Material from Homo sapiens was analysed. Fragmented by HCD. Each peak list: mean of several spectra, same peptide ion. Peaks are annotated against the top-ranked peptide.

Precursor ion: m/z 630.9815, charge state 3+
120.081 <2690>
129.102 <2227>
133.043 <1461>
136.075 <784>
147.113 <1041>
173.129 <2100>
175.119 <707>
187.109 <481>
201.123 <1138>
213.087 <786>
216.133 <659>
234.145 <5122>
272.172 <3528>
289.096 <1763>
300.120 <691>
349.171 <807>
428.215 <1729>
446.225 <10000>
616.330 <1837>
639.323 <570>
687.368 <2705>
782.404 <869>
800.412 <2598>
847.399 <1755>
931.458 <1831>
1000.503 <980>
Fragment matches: y1 +K = 147.11 | y2 +S = 234.15 | y3 +D = 349.17 | y4 +P = 446.23 | y6 +GI = 616.33 | y7 +A = 687.37 | y8 +C[Carbamidomethyl] = 847.40 | b7 = 800.41 | b8 +M = 931.46 | y1-H2O = 129.10 | y4-H2O = 428.22 | b7-H2O = 782.40 | a2 = 216.13 | internal PD = 213.09 | internal C[Carbamidomethyl]AG = 289.10 | internal PDS = 300.12 | imm(C(cam)) = 133.04
Top candidate: KDLLENSMLC[Carbamidomethyl]AGIPDSK [99%]
Mods: carbamidomethylation on C10
Chemical formula: C79H135N21O28S2
Calculated monoisotopic mass: 1889.9227 Da
Bond coverage: 9 of 16
Protein's organism: Homo sapiens